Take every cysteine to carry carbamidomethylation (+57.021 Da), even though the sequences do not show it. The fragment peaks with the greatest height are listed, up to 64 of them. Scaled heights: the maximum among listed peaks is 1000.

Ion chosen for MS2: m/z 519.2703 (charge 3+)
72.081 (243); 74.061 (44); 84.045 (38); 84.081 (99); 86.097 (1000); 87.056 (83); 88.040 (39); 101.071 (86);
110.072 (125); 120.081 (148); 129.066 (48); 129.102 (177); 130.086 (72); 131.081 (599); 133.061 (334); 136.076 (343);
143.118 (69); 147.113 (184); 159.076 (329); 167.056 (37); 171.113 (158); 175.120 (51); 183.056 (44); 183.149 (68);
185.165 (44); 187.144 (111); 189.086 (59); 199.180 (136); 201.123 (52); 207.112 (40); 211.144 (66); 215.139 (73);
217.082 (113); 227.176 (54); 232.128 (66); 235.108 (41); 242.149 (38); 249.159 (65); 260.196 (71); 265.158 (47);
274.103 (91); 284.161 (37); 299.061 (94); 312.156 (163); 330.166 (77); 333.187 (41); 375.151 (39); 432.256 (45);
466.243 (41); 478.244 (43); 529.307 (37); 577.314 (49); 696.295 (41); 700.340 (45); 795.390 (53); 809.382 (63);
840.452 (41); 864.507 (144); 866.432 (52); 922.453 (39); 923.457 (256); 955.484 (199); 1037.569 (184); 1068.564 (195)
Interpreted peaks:
y1 +K 147.113
y1++ 74.061
y2 +I 260.196
y3++ +L 187.144
y7 840.452
y8 +D 955.484
y8++ 478.244
y9 +I 1068.564
b2 +SA 159.076
b3 +D 274.103
b4 +T 375.151
y1-H2O 129.102
y1-NH3 130.086
a2 131.081
internal-DT-CO 189.086
internal-LI-CO 199.180
internal-TL 215.139
internal-DT 217.082
internal-LI 227.176
internal-DTL-H2O 312.156
internal-DTL 330.166
imm. K-NH3 84.081
imm. L/I 86.097
imm. N 87.056
imm. D 88.040
imm. H 110.072
Likeliest peptide: SADTLIDNDTHLIK [high, 99%]
Modified residues: none
Formula: C66H110N18O25
Calculated mass: 1554.7890 Da
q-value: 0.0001
Neutral mass: 1554.789 Da
Order taken from the database: S1-A2, N8-H11

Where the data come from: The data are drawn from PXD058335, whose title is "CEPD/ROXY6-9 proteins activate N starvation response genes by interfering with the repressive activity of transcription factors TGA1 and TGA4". The sample was obtained from Arabidopsis thaliana. Recorded for this sample: strain: Col-0; material: root; treatment: biotin 150 µM, 1 h; extract: streptavidin pull-down of biotinylated proteins. Digest: trypsin. Instrument: Q Exactive HF. Note that fragments of known charge are reported as if singly charged.